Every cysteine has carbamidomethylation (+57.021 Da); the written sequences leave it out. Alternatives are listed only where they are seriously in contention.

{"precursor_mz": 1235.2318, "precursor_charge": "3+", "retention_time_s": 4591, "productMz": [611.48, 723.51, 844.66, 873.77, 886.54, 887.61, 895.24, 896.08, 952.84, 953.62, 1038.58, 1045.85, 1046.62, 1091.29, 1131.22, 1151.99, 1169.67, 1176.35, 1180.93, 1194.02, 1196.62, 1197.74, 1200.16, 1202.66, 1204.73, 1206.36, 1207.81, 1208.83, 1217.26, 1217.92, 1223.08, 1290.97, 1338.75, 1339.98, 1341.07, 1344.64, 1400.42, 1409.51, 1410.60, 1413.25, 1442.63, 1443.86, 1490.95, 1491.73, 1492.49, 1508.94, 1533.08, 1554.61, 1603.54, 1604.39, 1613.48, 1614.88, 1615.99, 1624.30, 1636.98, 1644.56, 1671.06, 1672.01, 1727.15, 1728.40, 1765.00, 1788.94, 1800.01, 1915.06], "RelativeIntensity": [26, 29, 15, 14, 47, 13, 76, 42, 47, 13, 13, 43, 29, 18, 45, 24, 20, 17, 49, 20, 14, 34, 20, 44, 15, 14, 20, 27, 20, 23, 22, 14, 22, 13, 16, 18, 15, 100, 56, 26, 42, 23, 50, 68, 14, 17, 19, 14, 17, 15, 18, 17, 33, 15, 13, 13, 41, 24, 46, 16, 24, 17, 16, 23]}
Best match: LHLDEDYPCSLVGN[Deamidated]WN[Deamidated]TWYGEQDQAVHLWR - 40%; or LHLDEDYPCSLVGNWN[Deamidated]TWYGEQDQAVHLWR as its M+1 isotope - 25%; or LHLDEDYPCSLVGNWN[Deamidated]TWYGEQ[Deamidated]DQAVHLWR - 10%; or LHLDEDYPCSLVGNWN[Deamidated]TWYGEQDQ[Deamidated]AVHLWR - 10%
Precursor neutral mass: 3702.674 Da
Assigned peaks (top candidate): 611.48 -> y4, 723.51 -> b6, 844.66 -> y13^2, 886.54 -> b7, 887.61 -> b7 isotope, 895.24 -> y14^2, 952.84 -> y15^2, 1045.85 -> y16^2, 1180.93 -> y19^2, 1197.74 -> y29^3, 1338.75 -> y11, 1409.51 -> y23^2, 1442.63 -> b12, 1490.95 -> y24^2, 1613.48 -> y26^2, 1614.88 -> b14, 1615.99 -> b27^2, 1671.06 -> y27^2, 1727.15 -> y28^2, 1788.94 -> y14

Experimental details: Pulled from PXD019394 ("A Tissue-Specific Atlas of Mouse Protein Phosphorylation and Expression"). Sample source (organism): Mus musculus. Sample details: run type: fraction series; material: brain; extract: whole proteome, in-gel tryptic digest; fraction: 10. For digestion, trypsin was used. Spectra from LTQ Orbitrap, fragmentation method CID. Low-resolution MS/MS; allow 0.5 m/z on fragment masses.